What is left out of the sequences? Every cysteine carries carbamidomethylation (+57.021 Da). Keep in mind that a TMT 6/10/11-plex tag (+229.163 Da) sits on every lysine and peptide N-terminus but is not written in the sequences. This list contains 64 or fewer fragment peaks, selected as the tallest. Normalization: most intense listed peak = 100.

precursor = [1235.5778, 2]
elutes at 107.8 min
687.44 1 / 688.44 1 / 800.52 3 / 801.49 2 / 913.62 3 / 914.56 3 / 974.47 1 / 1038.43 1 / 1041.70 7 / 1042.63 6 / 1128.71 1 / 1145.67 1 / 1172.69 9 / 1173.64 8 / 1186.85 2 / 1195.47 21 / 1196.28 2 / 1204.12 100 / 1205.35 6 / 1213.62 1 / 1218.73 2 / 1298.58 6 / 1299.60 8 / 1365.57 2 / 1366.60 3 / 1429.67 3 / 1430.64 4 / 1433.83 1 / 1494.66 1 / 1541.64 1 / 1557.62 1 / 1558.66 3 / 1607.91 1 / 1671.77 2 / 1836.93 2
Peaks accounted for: y11 at 1298.58 | y12 +M at 1429.67 | b4 at 687.44 | b5 +L at 800.52 | b6 +L at 913.62 | b7 +Q at 1041.70 | b8 +M at 1172.69 | b5 iso1 at 801.49 | b8 iso1 at 1173.64
Assignment: NTQNLLQMPYGCGEQNM(ox)AR
Estimated confidence: 0.90
PTMs: oxidation on M17 | Elemental formula: C98[13C]4H165N30[15N]O34S3 | Monoisotopic mass: 2469.1402 Da | Error: +0.3 ppm | Explained intensity: 19% | Bond coverage: 5 of 18 | Taxon: Bos taurus | Stretches of unproven order: N1-N4, P9-R19

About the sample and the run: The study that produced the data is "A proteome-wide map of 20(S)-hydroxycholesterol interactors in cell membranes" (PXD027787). Taxonomy: Mus musculus. A biotinylated, photoreactive chemoproteomics probe mimicking the osteogenic oxysterol 20(S)-hydroxycholesterol was used to map its protein interactors in membranes of living mouse fibroblasts. Probe pulldowns with competition by 20(S)-hydroxycholesterol and related sterols were quantified by TMT multiplexing or label-free analysis. Biotinylated probe pulldowns from NIH3T3 cell lysates; on-bead reduction, alkylation and trypsin digestion; C18 stage-tip desalting; TMT6/TMT10 labelling or label-free; Orbitrap Eclipse with real-time search and Q Exactive HF. Sample details: strain: NIH3T3; material: cell lysate; extract: biotinylated 20(S)-hydroxycholesterol probe pulldown; method: TMT6plex labelling, real-time search. Digested with trypsin. Tandem mass spectra were obtained by CID. Fragments were measured at unit resolution, so match them within 0.5 m/z.